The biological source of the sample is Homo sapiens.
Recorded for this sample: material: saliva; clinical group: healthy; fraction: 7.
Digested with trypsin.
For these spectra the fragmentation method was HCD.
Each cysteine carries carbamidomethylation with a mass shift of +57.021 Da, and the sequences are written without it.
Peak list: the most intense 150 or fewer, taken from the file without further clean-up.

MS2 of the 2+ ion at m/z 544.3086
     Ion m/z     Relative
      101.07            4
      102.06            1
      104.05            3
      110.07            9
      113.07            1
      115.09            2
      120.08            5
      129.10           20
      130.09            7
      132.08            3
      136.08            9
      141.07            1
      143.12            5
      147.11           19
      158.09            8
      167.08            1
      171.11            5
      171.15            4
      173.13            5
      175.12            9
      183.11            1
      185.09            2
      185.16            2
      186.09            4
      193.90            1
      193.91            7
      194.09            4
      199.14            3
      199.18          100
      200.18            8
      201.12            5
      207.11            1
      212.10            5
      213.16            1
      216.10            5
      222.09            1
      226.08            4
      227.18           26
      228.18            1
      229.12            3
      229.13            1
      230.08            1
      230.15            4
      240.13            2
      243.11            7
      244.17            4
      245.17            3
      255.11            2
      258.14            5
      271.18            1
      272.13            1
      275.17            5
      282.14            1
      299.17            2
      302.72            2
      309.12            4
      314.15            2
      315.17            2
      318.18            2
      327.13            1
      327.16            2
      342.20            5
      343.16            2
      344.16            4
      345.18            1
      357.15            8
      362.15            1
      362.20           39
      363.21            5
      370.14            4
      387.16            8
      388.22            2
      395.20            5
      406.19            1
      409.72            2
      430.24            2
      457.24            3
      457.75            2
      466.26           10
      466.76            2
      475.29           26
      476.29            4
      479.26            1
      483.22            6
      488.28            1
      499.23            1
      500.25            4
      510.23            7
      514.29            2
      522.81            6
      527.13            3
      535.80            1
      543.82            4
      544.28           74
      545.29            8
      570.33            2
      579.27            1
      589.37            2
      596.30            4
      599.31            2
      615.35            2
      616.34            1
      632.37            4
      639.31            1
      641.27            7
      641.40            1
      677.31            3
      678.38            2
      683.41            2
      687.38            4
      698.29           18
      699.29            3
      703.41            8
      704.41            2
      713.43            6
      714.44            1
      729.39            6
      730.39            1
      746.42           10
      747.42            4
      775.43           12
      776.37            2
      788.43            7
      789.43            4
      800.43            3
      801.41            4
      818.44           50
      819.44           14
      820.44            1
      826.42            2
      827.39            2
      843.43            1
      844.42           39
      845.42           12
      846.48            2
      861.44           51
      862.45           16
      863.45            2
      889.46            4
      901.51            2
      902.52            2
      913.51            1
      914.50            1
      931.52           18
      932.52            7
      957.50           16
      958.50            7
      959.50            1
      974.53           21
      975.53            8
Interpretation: ILDNR(cit)ISQK (99%)
PTMs: citrullination on R5; Elemental formula: C46H82N14O16; Theoretical neutral mass: 1086.6033 Da; Error: -0.6 ppm; Matched intensity: 51%; Backbone bonds with an ion: 8 of 8; From protein: Mannose-6-phosphate isomerase (MPI, P34949); Protein positions: 61-69
Identified fragments: 199.18 [a2], 861.44 [y7], 844.42 [y7-NH3], 362.20 [y3], 475.29 [y4], 227.18 [b2], 974.53 [y8], 129.10 [y1-H2O], 147.11 [y1], 862.45 [y7+i], 957.50 [y8-NH3], 845.42 [y7-NH3+i], 746.42 [y6], 387.16 [internal DNR(cit)], 975.53 [y8+i], 200.18 [a2+i], 958.50 [y8-NH3+i], 130.09 [y1-NH3], 729.39 [y6-NH3], 363.21 [y3+i], 201.12 [internal IS], 258.14 [y2-NH3], 216.10 [internal SQ], 275.17 [y2], 342.20 [b3], 173.13 [internal IS-CO], 632.37 [y5], 596.30 [b5-NH3], 500.25 [internal LDNR(cit)], 747.42 [y6+i], 476.29 [y4+i], 101.07 [imm. Q], 229.12 [internal LD], 615.35 [y5-NH3], 343.16 [internal LDN], 863.45 [y7+2i], 272.13 [internal NR(cit)], 730.39 [y6-NH3+i], 228.18 [b2+i], 230.08 [internal DN], 616.34 [y5-NH3+i], 535.80 [precursor-NH3²⁺], 479.26 [y8-NH3²⁺], 345.18 [y3-NH3], 843.43 [y7-H2O], 183.11 [internal IS-H2O], 271.18 [internal R(cit)I], 959.50 [y8-NH3+2i]